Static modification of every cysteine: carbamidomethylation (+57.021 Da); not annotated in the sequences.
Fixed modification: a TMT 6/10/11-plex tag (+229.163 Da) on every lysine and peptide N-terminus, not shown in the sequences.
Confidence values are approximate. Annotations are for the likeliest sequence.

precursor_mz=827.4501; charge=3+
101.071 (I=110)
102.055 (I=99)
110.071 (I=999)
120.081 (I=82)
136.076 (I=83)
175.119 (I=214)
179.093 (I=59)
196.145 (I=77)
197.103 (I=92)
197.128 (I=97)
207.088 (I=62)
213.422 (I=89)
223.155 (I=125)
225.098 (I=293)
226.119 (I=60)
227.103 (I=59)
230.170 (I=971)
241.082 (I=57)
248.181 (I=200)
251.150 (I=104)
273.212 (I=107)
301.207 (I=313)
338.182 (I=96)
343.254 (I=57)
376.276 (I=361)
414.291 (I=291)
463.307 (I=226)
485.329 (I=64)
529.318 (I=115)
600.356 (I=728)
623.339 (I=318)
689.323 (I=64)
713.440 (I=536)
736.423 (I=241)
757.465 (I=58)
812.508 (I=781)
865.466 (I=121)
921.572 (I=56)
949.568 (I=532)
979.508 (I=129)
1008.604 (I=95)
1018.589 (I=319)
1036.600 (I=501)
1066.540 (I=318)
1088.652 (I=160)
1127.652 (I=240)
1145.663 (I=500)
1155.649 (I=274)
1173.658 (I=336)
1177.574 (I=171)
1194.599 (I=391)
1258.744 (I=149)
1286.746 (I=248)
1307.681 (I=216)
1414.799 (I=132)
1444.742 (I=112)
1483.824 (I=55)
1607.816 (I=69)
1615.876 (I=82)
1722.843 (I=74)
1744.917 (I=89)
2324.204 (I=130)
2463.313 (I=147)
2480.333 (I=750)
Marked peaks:
| m/z | ion |
|---|---|
| 110.071 | H immonium |
| 230.170 | tag ion |
| 812.508 | b6 |
| 2480.333 | p |
| 600.356 | b4 |
| 713.440 | b5 |
| 949.568 | b7 |
| 1036.600 | b8 |
| 1145.663 | a9 |
| 1194.599 | y8 |
| 376.276 | y1 |
| 1173.658 | b9 |
| 1018.589 | b8-H2O |
| 623.339 | y3 |
| 1066.540 | y7 |
| 301.207 | b1 |
| 225.098 | HS internal |
| 414.291 | b2 |
| 1155.649 | b9-H2O |
| 1286.746 | b10 |
| 736.423 | y4 |
| 463.307 | y2 |
| 1307.681 | y9 |
| 1177.574 | y8-NH3 |
| 1258.744 | a10 |
| 1414.799 | b11 |
| 979.508 | y6 |
| 223.155 | y2-H2O++ |
| 865.466 | y5 |
| 1444.742 | y10 |
| 101.071 | Q immonium |
| 273.212 | a1 |
| 251.150 | HI internal |
| 102.055 | E immonium |
| 338.182 | SHI internal |
| 1008.604 | a8 |
| 197.103 | HS-CO internal |
| 1744.917 | b14 |
| 1615.876 | b13 |
| 485.329 | b3 |
| 207.088 | HS-H2O internal |
| 921.572 | a7 |
| 1483.824 | b12-H2O |
Proposed peptides:
1. ALADLVHSHIQSNELCSK [secure, 99%]
Modified residues: only the fixed ones
Molecular formula: C101[13C]8H180N28[15N]2O33S
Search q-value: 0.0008
From protein: Ferrochelatase, mitochondrial (FECH, P22830)
Protein positions: 380-397
Taxon: Homo sapiens
Order not fixed by the main ion series: none

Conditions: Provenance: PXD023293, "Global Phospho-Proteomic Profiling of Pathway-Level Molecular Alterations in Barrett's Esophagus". Sample organism: Homo sapiens. Sample conditions: material: esophageal biopsy; multiplexed: Barrett's esophagus, paired adjacent normal and non-Barrett's control biopsies. The protease here was trypsin. The mass spectrometer used for acquisition was Q Exactive HF-X. The peak lists were processed by MaxQuant, which moves fragments of known charge to their 1+ m/z.